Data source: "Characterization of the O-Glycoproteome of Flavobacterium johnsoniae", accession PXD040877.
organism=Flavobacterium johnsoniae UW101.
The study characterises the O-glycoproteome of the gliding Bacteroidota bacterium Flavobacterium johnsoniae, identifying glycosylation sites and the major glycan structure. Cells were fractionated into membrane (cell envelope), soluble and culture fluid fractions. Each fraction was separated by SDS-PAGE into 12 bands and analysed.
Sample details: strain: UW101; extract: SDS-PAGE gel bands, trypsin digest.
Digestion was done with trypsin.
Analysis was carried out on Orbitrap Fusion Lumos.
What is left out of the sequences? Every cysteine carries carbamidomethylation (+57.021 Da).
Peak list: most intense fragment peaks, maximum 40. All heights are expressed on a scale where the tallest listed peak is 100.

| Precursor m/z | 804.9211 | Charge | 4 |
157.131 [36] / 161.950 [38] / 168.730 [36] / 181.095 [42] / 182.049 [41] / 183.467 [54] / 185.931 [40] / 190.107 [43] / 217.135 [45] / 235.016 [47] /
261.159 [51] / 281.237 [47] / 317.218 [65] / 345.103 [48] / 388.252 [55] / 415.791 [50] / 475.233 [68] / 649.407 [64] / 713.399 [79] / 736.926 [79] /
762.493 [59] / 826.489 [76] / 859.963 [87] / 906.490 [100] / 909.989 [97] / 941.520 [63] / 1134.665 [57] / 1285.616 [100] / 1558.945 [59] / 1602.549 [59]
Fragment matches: y3 = 317.218 | y4 = 388.252 | y13++ = 736.926 | y16++ = 909.989 | b6 = 713.399 | b7 = 826.489 | b8 = 941.520 | b12 = 1285.616 | b6-CH4SO = 649.407 | internal-DDGG = 345.103
Likeliest peptide: KPLNM[+15.9949]ILDDGGDLTNMVIDRYPELVAGIK - probable, 90%
Calculated mass: 3215.6570 Da
Mass error: -0.5 ppm
Matched intensity: 41%
Protein: Adenosylhomocysteinase (ahcY, A5FJK3)
Protein positions: 129-157
Species: Flavobacterium johnsoniae
Measured neutral mass: 3215.655 Da